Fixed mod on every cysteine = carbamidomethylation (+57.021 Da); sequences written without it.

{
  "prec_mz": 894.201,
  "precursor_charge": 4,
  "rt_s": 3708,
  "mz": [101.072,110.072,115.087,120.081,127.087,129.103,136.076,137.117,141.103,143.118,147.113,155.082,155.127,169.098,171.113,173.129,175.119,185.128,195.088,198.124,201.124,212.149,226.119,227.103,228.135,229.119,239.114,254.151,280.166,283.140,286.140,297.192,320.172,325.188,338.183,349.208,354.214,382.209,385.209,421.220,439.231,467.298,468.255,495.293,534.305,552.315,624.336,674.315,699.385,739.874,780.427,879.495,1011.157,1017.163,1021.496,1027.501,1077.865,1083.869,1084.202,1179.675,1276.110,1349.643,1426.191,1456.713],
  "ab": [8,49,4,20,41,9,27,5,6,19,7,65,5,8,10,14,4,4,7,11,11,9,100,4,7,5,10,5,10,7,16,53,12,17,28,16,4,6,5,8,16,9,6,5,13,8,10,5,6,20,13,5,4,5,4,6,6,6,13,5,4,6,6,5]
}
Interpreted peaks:
y26++: 1426.191
y30+++: 1083.869
b2: 155.082
b3: 226.119
b4: 325.188
b5: 382.209
b6: 495.293
b9: 780.427
b20-H2O++: 1021.496
a2: 127.087
a3: 198.124
a4: 297.192
a5: 354.214
a6: 467.298
internal PA-CO: 141.103
internal AV-CO: 143.118
internal PA: 169.098
internal AV: 171.113
internal IA: 185.128
internal HG: 195.088
internal ID-CO: 201.124
internal AVG: 228.135
internal ID: 229.119
internal GID: 286.140
internal VGID: 385.209
imm(Q): 101.072
imm(H): 110.072
imm(F): 120.081
imm(Y): 136.076
y30+++ isotope: 1084.202
Sequence: GPAVGIDLGTTYSCVGVFQHGKVEIIANDQGNRT (60%); else something unlisted (40%)
Measured neutral mass: 3572.775 Da

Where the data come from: Sampled organism(s): Homo sapiens. Experimental condition: strain: HEK293; material: cells; method: SILAC labelling; fraction: 10. Fragmentation method: HCD.